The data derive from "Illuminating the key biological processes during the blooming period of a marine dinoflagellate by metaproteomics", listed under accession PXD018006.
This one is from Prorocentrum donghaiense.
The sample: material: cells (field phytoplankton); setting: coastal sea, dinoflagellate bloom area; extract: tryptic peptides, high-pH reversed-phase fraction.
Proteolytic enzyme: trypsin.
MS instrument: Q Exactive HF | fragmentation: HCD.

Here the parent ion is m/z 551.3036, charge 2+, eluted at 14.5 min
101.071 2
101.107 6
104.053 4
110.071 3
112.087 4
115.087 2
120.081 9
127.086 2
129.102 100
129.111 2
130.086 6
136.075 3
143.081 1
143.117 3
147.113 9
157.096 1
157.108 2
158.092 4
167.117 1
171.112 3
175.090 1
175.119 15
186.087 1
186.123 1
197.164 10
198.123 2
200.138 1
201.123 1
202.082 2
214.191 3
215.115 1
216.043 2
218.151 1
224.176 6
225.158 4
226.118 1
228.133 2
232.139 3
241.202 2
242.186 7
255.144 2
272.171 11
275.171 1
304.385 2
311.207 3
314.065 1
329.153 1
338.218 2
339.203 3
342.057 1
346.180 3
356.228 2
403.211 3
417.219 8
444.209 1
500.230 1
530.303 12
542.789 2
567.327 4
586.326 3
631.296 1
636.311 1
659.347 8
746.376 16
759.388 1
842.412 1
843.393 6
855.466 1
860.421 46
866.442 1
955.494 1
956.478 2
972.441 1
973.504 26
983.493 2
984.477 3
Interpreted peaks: 101.11 = a1, 112.09 = imm. R-NH3, 157.11 = y1-H2O, 158.09 = y1-NH3, 175.12 = y1, 186.09 = int AN, 200.14 = int LN-CO, 202.08 = int NS, 214.19 = a2, 215.12 = y2-NH3, 224.18 = b2-H2O, 225.16 = b2-NH3, 228.13 = int LN, 232.14 = y2, 242.19 = b2, 329.15 = y3-NH3, 338.22 = b3-H2O, 339.20 = b3-NH3, 346.18 = y3, 356.23 = b3, 417.22 = y4, 444.21 = int LNSE, 530.30 = y5, 542.79 = parent-NH3++, 659.35 = y6, 746.38 = y7, 842.41 = y8-H2O, 843.39 = y8-NH3, 860.42 = y8, 955.49 = y9-H2O, 956.48 = y9-NH3, 973.50 = y9
Matches:
1. KLNSELANGR (toss-up, 50%)
2. KLNSEIANGR (toss-up, 50%)
Observed mass: 1100.593 Da